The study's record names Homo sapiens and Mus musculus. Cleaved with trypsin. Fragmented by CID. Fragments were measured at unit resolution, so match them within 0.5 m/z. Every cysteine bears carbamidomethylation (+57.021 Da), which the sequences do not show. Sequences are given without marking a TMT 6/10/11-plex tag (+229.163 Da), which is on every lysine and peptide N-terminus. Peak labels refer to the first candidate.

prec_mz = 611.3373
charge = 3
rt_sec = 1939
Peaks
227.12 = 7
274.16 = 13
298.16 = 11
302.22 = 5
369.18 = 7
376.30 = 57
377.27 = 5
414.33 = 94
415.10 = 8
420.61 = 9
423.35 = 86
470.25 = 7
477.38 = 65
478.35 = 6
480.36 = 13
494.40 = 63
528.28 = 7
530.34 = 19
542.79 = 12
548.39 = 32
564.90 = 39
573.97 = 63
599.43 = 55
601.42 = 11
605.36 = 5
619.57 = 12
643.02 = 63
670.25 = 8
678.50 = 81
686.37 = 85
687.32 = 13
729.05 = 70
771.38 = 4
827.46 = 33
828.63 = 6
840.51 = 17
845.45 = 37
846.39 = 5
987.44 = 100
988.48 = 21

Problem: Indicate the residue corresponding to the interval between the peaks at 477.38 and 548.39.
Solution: That is a gap of 71.01, so it matches alanine (A) (residue mass 71.04).

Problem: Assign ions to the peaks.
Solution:
| m/z | ion |
|---|---|
| 987.44 | b8 |
| 414.33 | b2 |
| 423.35 | y6 2+ |
| 686.37 | b5 |
| 678.50 | b12 2+ |
| 729.05 | b13 2+ |
| 477.38 | y2 |
| 494.40 | b8 2+ |
| 573.97 | y9 2+ |
| 643.02 | b11 2+ |
| 376.30 | y1 |
| 845.45 | y6 |
| 548.39 | y3 |
| 988.48 | b8 iso1 |
| 530.34 | y3-H2O |
| 840.51 | b7 |
| 687.32 | b5 iso1 |
| 619.57 | y4 |
| 542.79 | b9 2+ |
| 601.42 | y4-H2O |
| 420.61 | b7 2+ |
| 528.28 | b3 |
| 478.35 | y2 iso1 |
| 846.39 | y6 iso1 |
| 605.36 | precursor-H2O 3+ |
| 377.27 | y1 iso1 |

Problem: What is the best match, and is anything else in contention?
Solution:
1) PSNSAPGFPEAATK, very strong

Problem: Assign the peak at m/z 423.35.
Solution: At m/z 423.35 the ion is y6 2+, which denotes the last 6 residues (PEAATK), charge 2+.

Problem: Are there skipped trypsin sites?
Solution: Missed sites: 0.

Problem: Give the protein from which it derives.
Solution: 2'-5'-oligoadenylate synthase 3 (Oas3, Q8VI93, Mus musculus), residues 381 to 394.